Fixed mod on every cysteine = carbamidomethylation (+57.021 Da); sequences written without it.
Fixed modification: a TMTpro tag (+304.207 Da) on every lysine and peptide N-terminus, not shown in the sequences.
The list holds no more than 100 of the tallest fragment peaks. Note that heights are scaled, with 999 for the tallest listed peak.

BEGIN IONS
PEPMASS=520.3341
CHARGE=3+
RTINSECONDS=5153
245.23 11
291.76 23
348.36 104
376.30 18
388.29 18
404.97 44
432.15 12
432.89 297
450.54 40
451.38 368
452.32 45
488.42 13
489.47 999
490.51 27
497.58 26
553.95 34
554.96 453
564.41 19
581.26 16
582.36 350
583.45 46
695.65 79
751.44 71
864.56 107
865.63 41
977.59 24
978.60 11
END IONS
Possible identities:
  YGLLILMK | 0.99
Chemical formula: C62[13C]14H129N11[15N]4O16S | Calculated monoisotopic mass: 1557.9814 Da | Error: -0.6 ppm | Share of listed intensity explained: 91% | Protein: Cytochrome P450 2E1 (Cyp2e1, Q05421) | Residues: 310-317 | Residues whose order the peaks leave open: Y1-L4
Ion assignments: {"y1": 451.38, "y2": 582.36, "y2(2+)": 291.76, "y3(2+)": 348.36, "y4(2+)": 404.97, "b4": 751.44, "b5": 864.56, "b5(2+)": 432.89, "b6": 977.59, "b6(2+)": 489.47, "b7(2+)": 554.96, "y1 iso1": 452.32, "y2 iso1": 583.45, "b5 iso1": 865.63, "b6 iso1": 978.60}

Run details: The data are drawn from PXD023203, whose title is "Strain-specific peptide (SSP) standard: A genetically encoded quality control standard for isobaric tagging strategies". Origin (species): Mus musculus. Sample conditions: material: liver; mixed channels: liver from 8 mouse strains (129S1/SvImJ, A/J, C57BL/6J, CAST/EiJ, NOD/ShiLtJ, NZO/HlLtJ, PWK/PhJ, WSB/EiJ). Protein digestion was performed with trypsin. Acquisition details: instrument Orbitrap Eclipse, fragmentation CID. MS2 resolution: low (0.5 m/z tolerance).